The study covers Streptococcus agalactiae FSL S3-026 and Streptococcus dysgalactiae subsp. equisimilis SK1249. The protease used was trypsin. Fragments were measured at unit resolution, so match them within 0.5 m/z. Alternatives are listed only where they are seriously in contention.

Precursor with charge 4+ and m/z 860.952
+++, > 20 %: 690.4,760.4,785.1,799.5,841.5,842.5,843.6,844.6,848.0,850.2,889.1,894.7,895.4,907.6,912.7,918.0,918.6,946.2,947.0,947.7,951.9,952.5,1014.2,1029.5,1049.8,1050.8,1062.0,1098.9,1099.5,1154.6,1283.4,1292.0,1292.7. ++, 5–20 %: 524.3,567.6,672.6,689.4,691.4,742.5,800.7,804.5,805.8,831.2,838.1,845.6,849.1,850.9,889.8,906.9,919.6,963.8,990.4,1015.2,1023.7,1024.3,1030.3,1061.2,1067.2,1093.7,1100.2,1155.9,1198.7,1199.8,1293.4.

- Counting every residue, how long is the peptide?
  A total of 32 residues.

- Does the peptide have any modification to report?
  No modifications to list.

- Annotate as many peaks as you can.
  y6+ 690.4
y7+ +N 804.5
y8+ +N 918.6
y14++ 785.1
y16++ +MI 906.9
y18++ +TI 1014.2
y19++ +A 1049.8
y20++ +V 1099.5
y22++ +SN 1199.8
y24++ +PS 1292.0
y25+++ +V 894.7
b6+ 689.4
b7+ +A 760.4
b22++ 1154.6
y15++ or b8-H2O+ 841.5
y17++ or b19-H2O++ 963.8
y6+ isotope 691.4
y8+ isotope 919.6

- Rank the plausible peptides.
  ELITMTAVPSSNVATIMIANHLSQNNPDAFIK
Posterior probability: 0.90

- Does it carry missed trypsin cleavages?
  Zero missed sites.

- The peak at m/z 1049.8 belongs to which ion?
  The m/z 1049.8 peak is y19++, meaning the last 19 residues (ATIMIANHLSQNNPDAFIK), charge 2+.

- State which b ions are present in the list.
  b6, b7 and b22.